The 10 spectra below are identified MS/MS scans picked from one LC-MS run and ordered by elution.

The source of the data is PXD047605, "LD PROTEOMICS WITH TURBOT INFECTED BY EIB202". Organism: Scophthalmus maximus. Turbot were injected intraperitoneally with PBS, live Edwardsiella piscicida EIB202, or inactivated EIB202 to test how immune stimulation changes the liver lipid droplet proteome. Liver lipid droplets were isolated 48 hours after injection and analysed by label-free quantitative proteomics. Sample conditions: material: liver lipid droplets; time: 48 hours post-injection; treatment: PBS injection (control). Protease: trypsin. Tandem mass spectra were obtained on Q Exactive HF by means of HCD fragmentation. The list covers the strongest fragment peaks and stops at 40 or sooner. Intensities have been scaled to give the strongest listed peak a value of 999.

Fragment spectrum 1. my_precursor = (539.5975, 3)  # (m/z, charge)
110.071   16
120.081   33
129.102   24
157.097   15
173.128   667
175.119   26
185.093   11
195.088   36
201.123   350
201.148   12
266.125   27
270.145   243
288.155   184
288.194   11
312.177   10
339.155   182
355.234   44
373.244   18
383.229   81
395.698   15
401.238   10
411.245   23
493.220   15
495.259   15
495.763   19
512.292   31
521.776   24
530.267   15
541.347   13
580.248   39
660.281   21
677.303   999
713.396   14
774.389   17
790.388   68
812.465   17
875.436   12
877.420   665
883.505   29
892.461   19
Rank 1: KHEAFETDFTVHR - 90%
Theoretical neutral mass: 1615.7743 Da
Peak annotations: 110.071 [imm(H)], 120.081 [imm(F)], 175.119 [y1], 312.177 [y2], 411.245 [y3], 512.292 [y4], 774.389 [y6], 875.436 [y7]
Probable co-eluting peptide: TVSLPSSC(+57.02)AR (2+), giving 201.123 [b2], 288.155 [b3], 401.238 [b4], 493.220 [y4], 580.248 [y5], 677.303 [y6], 790.388 [y7], 877.420 [y8]

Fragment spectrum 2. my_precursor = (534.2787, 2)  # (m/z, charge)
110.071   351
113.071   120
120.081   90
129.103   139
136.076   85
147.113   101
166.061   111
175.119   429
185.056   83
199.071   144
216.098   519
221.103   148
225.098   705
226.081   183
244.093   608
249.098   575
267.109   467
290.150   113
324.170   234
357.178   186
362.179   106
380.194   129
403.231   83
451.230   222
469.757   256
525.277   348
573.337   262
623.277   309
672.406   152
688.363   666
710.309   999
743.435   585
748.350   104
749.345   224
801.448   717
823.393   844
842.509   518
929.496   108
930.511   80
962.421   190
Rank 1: EHIDAVLDR - 99%
Theoretical neutral mass: 1066.5407 Da
Peak annotations: 110.071 [imm(H)], 175.119 [y1], 249.098 [b2-H2O], 267.109 [b2], 362.179 [b3-H2O], 380.194 [b3], 403.231 [y3], 469.757 [y8^2], 525.277 [precursor-H2O^2], 573.337 [y5], 688.363 [y6], 801.448 [y7]
Probable co-eluting peptide: NELSGDFER (2+), giving 244.093 [b2], 357.178 [b3], 451.230 [y3], 623.277 [y5], 710.309 [y6], 823.393 [y7]

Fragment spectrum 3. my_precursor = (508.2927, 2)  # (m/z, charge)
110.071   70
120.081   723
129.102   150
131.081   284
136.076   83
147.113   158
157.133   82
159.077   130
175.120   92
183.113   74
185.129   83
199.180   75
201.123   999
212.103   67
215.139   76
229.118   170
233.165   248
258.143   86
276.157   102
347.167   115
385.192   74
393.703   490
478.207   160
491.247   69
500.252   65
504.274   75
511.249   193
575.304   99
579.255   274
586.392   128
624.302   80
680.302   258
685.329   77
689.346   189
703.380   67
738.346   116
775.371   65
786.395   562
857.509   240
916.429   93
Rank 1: SADGVLVAGVK - 90%
Theoretical neutral mass: 1014.5710 Da
Peak annotations: 129.102 [y1-H2O], 131.081 [a2], 147.113 [y1], 159.077 [b2], 586.392 [y6], 857.509 [y9]

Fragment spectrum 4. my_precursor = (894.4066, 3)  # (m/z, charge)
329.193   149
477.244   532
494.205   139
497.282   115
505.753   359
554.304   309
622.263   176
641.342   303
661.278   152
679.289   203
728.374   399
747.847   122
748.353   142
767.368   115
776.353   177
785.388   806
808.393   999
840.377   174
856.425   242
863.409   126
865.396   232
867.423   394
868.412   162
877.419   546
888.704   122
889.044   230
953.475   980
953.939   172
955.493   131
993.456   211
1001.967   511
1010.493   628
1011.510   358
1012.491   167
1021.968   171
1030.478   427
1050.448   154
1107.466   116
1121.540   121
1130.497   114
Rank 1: GFTGMQGPP(+15.99)GPSGPSGDQGPAGSSGPAGPR - 90% or GFTGMQGP(+15.99)PGPSGPSGDQGPAGSSGPAGPR - 5%
The doubt is over which residue is modified.
Theoretical neutral mass: 2680.1936 Da
Peak annotations for the leading candidate: 329.193 [y3], 477.244 [y11^2], 494.205 [b5], 497.282 [y5], 505.753 [y12^2], 554.304 [y6], 622.263 [b6], 641.342 [y7], 661.278 [b7-H2O], 679.289 [b7], 728.374 [y8], 747.847 [y17^2], 748.353 [y17^2 13C], 767.368 [y9-H2O], 776.353 [b8], 785.388 [y9], 856.425 [y10], 868.412 [y20^2], 953.475 [y11], 993.456 [y12-NH3], 1001.967 [y23^2], 1010.493 [y12], 1021.968 [y24-NH3^2], 1030.478 [y24^2], 1121.540 [y13-NH3], 1130.497 [b12]

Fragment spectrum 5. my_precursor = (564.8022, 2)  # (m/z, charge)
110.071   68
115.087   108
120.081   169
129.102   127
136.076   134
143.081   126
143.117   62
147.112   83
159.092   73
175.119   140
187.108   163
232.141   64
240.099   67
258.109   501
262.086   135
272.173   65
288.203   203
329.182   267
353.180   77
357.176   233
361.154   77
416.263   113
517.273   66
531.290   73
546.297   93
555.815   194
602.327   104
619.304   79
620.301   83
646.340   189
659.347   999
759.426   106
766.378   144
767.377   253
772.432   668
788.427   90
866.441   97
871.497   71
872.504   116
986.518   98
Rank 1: AADVIGADALGR - 99%
Theoretical neutral mass: 1127.5935 Da | Taxon: Scophthalmus maximus
Peak annotations: 115.087 [a2], 143.081 [b2], 175.119 [y1], 232.141 [y2], 240.099 [b3-H2O], 258.109 [b3], 329.182 [a4], 357.176 [b4], 416.263 [y4], 531.290 [y5], 602.327 [y6], 659.347 [y7], 766.378 [b9-H2O], 772.432 [y8], 871.497 [y9], 986.518 [y10]

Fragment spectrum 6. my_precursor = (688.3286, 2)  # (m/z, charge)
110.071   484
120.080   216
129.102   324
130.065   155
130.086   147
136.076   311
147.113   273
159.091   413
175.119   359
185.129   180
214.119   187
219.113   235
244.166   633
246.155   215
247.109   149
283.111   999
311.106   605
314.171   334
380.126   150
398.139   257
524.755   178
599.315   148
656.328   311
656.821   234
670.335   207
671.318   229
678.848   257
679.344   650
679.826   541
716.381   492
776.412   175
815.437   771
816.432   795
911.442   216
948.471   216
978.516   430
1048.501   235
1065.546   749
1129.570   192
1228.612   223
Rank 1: M(+15.99)YSYVTEELPK - 99%
Theoretical neutral mass: 1374.6377 Da
Peak annotations: 129.102 [y1-H2O], 130.086 [y1-NH3], 136.076 [imm(Y)], 147.113 [y1], 244.166 [y2], 247.109 [b2-CH4SO], 283.111 [a2], 311.106 [b2], 380.126 [b3-H2O], 398.139 [b3], 656.328 [precursor-CH4SO^2], 716.381 [y6], 978.516 [y8], 1065.546 [y9], 1228.612 [y10]

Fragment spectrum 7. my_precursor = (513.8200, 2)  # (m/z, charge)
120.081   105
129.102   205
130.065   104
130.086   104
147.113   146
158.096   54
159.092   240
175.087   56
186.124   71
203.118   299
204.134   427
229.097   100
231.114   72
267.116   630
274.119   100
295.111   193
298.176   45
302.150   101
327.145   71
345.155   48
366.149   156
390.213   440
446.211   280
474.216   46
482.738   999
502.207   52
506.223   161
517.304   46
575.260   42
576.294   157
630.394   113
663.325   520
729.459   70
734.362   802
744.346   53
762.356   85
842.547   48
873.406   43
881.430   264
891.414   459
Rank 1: SPLVLVGVSR - 90%
Theoretical neutral mass: 1025.6233 Da
Peak annotations: 298.176 [b3], 517.304 [y5], 630.394 [y6], 729.459 [y7], 842.547 [y8]
Probable co-eluting peptide: M(+15.99)FASWWGK (2+), giving 147.113 [y1], 204.134 [y2], 295.111 [b2], 366.149 [b3], 390.213 [y3], 576.294 [y4], 663.325 [y5], 734.362 [y6], 881.430 [y7]

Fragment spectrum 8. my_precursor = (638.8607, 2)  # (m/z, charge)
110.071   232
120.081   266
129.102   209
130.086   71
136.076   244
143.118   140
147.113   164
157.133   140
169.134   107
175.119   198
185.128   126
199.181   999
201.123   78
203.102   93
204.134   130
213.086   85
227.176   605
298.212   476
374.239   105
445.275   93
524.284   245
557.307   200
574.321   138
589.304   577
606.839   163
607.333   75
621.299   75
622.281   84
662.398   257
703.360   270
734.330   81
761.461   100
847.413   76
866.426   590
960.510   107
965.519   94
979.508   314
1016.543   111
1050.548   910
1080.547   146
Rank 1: LIALYEEAGIGK - 99%
Theoretical neutral mass: 1275.7075 Da
Peak annotations: 129.102 [y1-H2O], 130.086 [y1-NH3], 136.076 [imm(Y)], 147.113 [y1], 157.133 [IA-CO internal], 185.128 [IA internal], 199.181 [a2], 204.134 [y2], 227.176 [b2], 298.212 [b3], 374.239 [y4], 445.275 [y5], 574.321 [y6], 703.360 [y7], 866.426 [y8], 960.510 [b9], 979.508 [y9], 1050.548 [y10]

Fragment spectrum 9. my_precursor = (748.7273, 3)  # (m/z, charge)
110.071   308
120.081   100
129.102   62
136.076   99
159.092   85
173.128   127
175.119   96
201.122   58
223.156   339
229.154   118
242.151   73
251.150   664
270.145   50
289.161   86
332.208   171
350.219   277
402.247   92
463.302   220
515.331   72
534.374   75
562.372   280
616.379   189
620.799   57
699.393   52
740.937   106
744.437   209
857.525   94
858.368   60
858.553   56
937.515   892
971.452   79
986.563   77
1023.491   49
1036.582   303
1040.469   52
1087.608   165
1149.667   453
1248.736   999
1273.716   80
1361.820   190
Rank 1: QLAGPDM(+15.99)EISVTELQTILNR - 90%
Theoretical neutral mass: 2243.1467 Da
Peak annotations: 175.119 [y1], 242.151 [b2], 289.161 [y2], 402.247 [y3], 515.331 [y4], 616.379 [y5], 744.437 [y6], 857.525 [y7], 858.368 [b8], 971.452 [b9], 986.563 [y8], 1040.469 [b10-H2O], 1087.608 [y9], 1273.716 [y11]

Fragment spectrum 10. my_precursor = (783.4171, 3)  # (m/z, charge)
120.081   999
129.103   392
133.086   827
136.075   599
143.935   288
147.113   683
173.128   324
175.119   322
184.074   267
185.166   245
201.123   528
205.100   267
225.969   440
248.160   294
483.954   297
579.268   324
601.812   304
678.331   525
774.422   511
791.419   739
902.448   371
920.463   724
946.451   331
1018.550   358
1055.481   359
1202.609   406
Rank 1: FGVLNVSEVADALLELVTDDTK - 90%
Theoretical neutral mass: 2347.2159 Da | Taxon: Scophthalmus maximus
Peak annotations: 120.081 [imm(F)], 129.103 [y1-H2O], 147.113 [y1], 173.128 [VT-CO internal], 201.123 [VT internal], 205.100 [b2], 248.160 [y2], 579.268 [y5], 678.331 [y6], 791.419 [y7], 902.448 [y8-H2O], 920.463 [y8], 1202.609 [b12]